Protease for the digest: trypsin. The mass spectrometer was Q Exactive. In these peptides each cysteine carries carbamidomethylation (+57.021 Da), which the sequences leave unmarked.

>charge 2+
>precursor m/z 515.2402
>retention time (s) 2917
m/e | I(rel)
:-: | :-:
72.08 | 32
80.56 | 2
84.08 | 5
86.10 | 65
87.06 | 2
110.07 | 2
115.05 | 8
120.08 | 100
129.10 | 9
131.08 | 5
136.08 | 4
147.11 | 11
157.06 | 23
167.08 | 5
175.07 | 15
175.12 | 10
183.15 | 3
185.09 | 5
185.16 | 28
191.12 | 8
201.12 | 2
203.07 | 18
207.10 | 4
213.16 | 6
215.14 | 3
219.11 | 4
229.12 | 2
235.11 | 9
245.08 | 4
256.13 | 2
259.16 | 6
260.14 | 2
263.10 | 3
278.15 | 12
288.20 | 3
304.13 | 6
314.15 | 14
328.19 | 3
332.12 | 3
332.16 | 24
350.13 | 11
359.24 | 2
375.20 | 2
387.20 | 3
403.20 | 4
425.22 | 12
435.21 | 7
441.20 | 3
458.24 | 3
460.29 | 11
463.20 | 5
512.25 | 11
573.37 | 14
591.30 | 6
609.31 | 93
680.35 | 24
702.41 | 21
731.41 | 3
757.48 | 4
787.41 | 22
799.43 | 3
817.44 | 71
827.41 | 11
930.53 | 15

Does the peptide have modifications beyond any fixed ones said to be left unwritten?
No, none.

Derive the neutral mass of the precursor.
By the relation M = (m/z − 1.00728) × 2, M is 1028.466 Da.

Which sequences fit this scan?
SDFAPSFMK (almost certain)

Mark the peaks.
120.08 imm F, 609.31 y5, 680.35 y6, 332.16 y6-NH3^2+, 203.07 b2, 175.07 a2, 425.22 y3, 278.15 y2, 827.41 y7, 350.13 b3, 147.11 y1, 512.25 y4, 235.11 int(SF), 129.10 y1-H2O, 191.12 int(FA-CO), 591.30 y5-H2O, 185.09 int(PS), 167.08 int(PS-H2O), 84.08 imm K-NH3, 463.20 int(PSFM), 219.11 int(FA), 403.20 int(FAPS), 263.10 int(DF), 332.12 b3-H2O, 260.14 y2-H2O, 256.13 int(APS)
Probable co-eluting peptide: VLDELTLAR/2 at m/z 515.30, with 175.12 y1, 213.16 b2, 328.19 b3, 359.24 y3, 460.29 y4, 573.37 y5, 702.41 y6, 817.44 y7, 930.53 y8